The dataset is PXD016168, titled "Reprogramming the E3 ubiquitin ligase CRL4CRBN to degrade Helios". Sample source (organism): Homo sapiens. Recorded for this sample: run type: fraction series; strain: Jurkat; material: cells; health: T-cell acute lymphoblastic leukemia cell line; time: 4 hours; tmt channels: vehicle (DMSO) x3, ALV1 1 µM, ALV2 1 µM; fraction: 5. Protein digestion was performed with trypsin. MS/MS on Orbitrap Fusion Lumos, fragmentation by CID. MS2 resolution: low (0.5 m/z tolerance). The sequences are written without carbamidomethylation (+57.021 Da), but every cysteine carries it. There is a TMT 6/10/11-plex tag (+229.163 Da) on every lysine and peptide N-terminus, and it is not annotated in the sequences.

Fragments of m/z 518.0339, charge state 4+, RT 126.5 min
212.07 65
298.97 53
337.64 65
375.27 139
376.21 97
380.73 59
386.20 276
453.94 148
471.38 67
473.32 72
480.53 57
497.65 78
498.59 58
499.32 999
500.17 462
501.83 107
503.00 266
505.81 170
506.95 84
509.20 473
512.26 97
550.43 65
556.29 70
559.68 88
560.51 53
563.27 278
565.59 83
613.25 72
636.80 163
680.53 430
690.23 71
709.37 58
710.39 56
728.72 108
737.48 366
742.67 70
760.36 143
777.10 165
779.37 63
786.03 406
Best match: GVIPNSFDHIFTHISR (prob. 0.99)
Molecular formula: C92[13C]4H146N25[15N]O25
Theoretical neutral mass: 2068.1057 Da
Cleavages seen: 11 of 15
From protein: Kinesin-like protein KIF3B (KIF3B, O15066)
Organism: Homo sapiens
Order taken from the database: G1-V2, H9-I10, I14-R16
Fragment ions:
212.07 65 ?
298.97 53 ?
337.64 65 ?
375.27 139 y3+
376.21 97 ?
380.73 59 y6++
386.20 276 b2+
453.94 148 y11+++
471.38 67 a3+
473.32 72 ?
480.53 57 ?
497.65 78 ?
498.59 58 ?
499.32 999 b3+
500.17 462 ?
501.83 107 ?
503.00 266 ?
505.81 170 y8++
506.95 84 ?
509.20 473 ?
512.26 97 y4+
550.43 65 ?
556.29 70 ?
559.68 88 ?
560.51 53 ?
563.27 278 y9++
565.59 83 b13+++
613.25 72 y5+
636.80 163 y10++
680.53 430 y11++
690.23 71 ?
709.37 58 ?
710.39 56 ?
728.72 108 ?
737.48 366 y12++
742.67 70 ?
760.36 143 y6+
777.10 165 ?
779.37 63 ?
786.03 406 y13++